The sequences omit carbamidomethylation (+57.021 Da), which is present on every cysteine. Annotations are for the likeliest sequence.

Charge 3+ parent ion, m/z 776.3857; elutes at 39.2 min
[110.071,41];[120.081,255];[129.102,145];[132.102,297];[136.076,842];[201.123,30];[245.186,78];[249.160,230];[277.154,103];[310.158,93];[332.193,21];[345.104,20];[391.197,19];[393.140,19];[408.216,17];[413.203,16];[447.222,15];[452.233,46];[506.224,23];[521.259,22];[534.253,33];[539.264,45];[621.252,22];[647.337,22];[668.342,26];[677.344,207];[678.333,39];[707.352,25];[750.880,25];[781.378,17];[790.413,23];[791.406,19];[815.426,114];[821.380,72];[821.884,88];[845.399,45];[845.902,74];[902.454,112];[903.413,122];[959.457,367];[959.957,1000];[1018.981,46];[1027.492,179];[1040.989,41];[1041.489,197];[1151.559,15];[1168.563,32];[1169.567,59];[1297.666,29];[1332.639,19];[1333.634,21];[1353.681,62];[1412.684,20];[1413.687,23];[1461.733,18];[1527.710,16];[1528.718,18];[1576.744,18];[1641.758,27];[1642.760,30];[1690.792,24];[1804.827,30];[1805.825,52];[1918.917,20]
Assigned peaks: {"120.081": "imm(F)", "129.102": "y1-H2O", "136.076": "imm(Y)", "332.193": "y3", "408.216": "y8^2", "413.203": "b4-NH3", "447.222": "y4", "534.253": "y5", "539.264": "PK(+226.08)S internal", "647.337": "y6", "668.342": "y11-H2O^2", "677.344": "y11^2", "707.352": "PK(+226.08)SPA internal", "750.880": "y12^2", "815.426": "y8", "902.454": "y9", "1353.681": "y11"}
Peptide: QSTLYSFFPK(+226.08)SPALSDANK, unlikely
Precursor neutral mass: 2326.135 Da

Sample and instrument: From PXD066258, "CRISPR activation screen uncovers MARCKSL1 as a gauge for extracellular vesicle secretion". Organism of origin: Homo sapiens. Proteins were digested with trypsin. The peptide ions were fragmented by HCD.